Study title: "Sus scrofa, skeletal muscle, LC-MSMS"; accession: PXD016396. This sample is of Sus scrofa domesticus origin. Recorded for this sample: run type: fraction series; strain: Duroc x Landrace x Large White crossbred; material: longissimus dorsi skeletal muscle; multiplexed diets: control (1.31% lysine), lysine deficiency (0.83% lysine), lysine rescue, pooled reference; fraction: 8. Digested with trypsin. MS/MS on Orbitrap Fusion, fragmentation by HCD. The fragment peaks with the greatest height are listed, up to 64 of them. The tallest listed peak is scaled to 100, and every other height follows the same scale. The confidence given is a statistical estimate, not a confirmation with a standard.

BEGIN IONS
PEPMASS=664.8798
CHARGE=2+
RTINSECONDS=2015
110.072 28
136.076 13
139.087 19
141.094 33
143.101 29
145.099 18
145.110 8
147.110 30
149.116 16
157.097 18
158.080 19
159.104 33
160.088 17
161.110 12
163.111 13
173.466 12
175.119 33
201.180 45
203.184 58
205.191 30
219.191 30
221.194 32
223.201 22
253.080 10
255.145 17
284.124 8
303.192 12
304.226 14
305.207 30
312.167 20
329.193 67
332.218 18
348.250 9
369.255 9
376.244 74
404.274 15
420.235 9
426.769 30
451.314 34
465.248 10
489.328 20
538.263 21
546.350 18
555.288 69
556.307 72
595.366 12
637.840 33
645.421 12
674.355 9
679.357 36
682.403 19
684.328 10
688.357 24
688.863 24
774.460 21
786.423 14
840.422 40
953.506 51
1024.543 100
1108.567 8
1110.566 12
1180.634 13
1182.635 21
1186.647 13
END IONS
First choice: [iTRAQ8plex]-ALGVEPEGPR - almost certain, 99%
Mods: an iTRAQ 8-plex tag on the N-terminus; Chemical formula: C51[13C]7H97N16[15N]O18; Monoisotopic mass: 1327.7403 Da; Error: +3.6 ppm; Backbone bonds with an ion: 7 of 9; Order taken from the database: P6-E7, G8-P9
Peaks accounted for: 175.119: y(1); 255.145: y(2)-NH3; 284.124: internal PEG; 312.167: y(3)-NH3; 329.193: y(3); 348.250: a(1); 376.244: b(1); 489.328: b(2); 538.263: y(5)-NH3; 546.350: b(3); 555.288: y(5); 645.421: b(4); 684.328: y(6); 774.460: b(5); 840.422: y(8); 953.506: y(9)